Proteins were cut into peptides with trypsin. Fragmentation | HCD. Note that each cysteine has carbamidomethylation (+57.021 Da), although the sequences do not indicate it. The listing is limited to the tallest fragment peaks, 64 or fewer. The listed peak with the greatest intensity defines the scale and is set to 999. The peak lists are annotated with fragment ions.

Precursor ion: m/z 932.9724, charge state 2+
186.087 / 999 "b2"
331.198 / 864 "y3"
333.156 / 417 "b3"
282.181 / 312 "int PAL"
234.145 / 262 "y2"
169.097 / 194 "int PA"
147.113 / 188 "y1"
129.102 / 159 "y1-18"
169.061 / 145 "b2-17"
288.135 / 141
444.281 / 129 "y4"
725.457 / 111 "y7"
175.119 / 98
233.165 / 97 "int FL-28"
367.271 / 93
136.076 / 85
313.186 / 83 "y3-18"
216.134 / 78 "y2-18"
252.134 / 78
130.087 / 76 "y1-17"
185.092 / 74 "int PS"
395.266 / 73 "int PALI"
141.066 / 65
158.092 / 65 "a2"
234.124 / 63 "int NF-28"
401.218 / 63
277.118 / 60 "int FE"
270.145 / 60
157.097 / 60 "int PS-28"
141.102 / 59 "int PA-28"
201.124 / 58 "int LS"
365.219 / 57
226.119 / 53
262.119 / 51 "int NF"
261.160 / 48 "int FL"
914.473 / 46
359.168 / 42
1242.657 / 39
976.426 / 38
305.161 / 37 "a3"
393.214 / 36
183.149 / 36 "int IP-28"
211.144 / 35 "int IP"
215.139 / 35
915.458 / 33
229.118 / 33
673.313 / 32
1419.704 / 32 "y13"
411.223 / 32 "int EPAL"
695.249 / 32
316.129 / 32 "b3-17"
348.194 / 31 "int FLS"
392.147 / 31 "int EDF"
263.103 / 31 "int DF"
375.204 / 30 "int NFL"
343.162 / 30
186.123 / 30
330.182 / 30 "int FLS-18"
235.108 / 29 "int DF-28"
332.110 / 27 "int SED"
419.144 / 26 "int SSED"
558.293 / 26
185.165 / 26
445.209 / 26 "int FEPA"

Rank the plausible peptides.
ANFLSSEDFEPALIPSK
Estimated confidence: 0.99